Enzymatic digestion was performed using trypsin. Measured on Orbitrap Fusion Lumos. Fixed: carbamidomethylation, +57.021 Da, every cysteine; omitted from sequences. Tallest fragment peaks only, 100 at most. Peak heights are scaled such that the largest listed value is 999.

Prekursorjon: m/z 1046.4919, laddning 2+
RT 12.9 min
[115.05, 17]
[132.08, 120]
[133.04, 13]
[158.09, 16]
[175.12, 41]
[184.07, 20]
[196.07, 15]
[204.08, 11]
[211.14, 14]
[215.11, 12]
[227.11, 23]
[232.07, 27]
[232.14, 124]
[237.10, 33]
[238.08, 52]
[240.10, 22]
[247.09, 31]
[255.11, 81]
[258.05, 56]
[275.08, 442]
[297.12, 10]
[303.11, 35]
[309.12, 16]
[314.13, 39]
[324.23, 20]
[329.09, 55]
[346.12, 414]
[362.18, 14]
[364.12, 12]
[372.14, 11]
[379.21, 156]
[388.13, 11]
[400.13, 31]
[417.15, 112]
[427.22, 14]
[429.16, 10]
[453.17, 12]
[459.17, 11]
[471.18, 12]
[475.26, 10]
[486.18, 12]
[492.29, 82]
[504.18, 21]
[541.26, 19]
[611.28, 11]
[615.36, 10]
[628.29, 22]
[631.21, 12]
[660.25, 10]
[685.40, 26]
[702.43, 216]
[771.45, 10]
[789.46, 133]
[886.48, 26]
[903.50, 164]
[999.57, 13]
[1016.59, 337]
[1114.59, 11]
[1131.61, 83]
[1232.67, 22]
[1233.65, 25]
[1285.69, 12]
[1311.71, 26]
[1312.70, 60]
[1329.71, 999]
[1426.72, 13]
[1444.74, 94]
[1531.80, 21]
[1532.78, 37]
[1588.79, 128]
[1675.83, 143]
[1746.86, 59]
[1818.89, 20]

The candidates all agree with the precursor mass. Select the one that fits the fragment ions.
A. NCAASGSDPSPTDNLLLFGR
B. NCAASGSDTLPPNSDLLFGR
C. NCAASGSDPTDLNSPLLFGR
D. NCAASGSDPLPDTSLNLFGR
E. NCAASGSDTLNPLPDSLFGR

Chosen: C (NCAASGSDPTDLNSPLLFGR). The matched b and y ions number 15 for A, 14 for B, 19 for C, 15 for D and 14 for E.

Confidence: high, 99%
Assignments:
133.04	imm C(cam)
158.09	y1-NH3
175.12	y1
204.08	internal CA-CO
211.14	internal PL
215.11	y2-NH3
232.07	internal CA
232.14	y2
247.09	a2
258.05	b2-NH3
275.08	b2
303.11	internal CAA
314.13	internal DPT
324.23	internal PLL
329.09	b3-NH3
346.12	b3
362.18	y3-NH3
379.21	y3
400.13	b4-NH3
417.15	b4
427.22	internal PTDL
429.16	internal DPTD
475.26	y4-NH3
486.18	b5-H2O
492.29	y4
504.18	b5
541.26	internal PTDLN
628.29	internal PTDLNS
631.21	b7-NH3
685.40	y6-NH3
702.43	y6
771.45	y7-H2O
789.46	y7
886.48	y8-NH3
903.50	y8
999.57	y9-NH3
1016.59	y9
1114.59	y10-NH3
1131.61	y10
1232.67	y11
1311.71	y12-H2O
1312.70	y12-NH3
1329.71	y12
1426.72	y13-H2O
1444.74	y13
1588.79	y15
1675.83	y16
1746.86	y17